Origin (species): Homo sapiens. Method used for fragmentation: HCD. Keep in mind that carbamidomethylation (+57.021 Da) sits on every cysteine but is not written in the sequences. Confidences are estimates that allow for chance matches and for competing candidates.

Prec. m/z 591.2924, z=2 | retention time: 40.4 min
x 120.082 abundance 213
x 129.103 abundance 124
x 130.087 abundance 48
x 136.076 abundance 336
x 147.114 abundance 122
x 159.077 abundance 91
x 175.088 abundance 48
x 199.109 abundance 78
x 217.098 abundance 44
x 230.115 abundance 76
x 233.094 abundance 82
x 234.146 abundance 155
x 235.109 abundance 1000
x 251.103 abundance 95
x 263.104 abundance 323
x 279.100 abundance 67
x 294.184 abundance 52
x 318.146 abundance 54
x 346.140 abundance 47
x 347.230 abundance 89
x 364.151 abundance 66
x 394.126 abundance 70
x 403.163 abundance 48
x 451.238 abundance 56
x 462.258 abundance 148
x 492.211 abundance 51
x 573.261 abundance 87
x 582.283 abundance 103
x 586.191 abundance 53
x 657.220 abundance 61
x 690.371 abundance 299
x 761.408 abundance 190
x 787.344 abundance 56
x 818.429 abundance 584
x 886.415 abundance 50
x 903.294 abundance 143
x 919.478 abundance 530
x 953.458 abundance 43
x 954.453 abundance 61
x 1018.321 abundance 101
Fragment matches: y1 = 147.114 | y2 = 234.146 | y3 = 347.230 | y4 = 462.258 | y6 = 690.371 | y7 = 761.408 | y8 = 818.429 | y9 = 919.478 | b2 = 263.104 | b3 = 364.151 | b5 = 492.211 | y1-H2O = 129.103 | y1-NH3 = 130.087 | y9-H2O++ = 451.238 | b3-H2O = 346.140 | b4-H2O = 403.163 | a2 = 235.109 | precursor-H2O++ = 582.283 | internal-TG = 159.077 | internal-TGA = 230.115 | imm(F) = 120.082
Peptide candidates:
#1 DFTGAVEDISK 0.99
Mods: none; Elemental formula: C51H80N12O20; Calculated monoisotopic mass: 1180.5612 Da; Protein: Aspartate aminotransferase, mitochondrial (GOT2, P00505); Location: 190-200; Neutral mass: 1180.570 Da